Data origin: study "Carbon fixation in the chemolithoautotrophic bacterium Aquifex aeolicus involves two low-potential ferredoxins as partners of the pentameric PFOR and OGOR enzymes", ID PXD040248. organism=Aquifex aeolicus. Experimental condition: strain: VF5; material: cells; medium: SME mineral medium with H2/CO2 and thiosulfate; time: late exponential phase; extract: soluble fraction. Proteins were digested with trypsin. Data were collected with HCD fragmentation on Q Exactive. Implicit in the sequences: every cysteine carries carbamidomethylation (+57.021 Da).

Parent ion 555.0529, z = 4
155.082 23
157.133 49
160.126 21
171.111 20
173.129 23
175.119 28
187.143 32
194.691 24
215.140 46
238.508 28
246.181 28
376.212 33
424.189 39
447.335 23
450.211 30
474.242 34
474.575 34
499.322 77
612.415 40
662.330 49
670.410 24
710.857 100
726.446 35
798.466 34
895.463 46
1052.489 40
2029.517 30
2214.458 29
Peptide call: KGLTVLNAPGTIDADYRGEVK
Confidence: probable, 90%
Also possible: none
Mods: none
Molecular formula: C97H161N27O32
Monoisotopic mass: 2216.1801 Da
Error: +1.1 ppm
Explained intensity: 58%
Backbone bonds with an ion: 8 of 20
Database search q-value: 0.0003
Explained peaks:
- y2, 246.181
- y6^2+, 376.212
- y9, 1052.489
- y12^2+, 662.330
- y13^2+, 710.857
- y13^3+, 474.242
- b5, 499.322
- b6, 612.415
- b7, 726.446
- internal PG, 155.082
- internal GL, 171.111
- internal LT-CO, 187.143
- internal LT, 215.140
- y13^3+ M+1, 474.575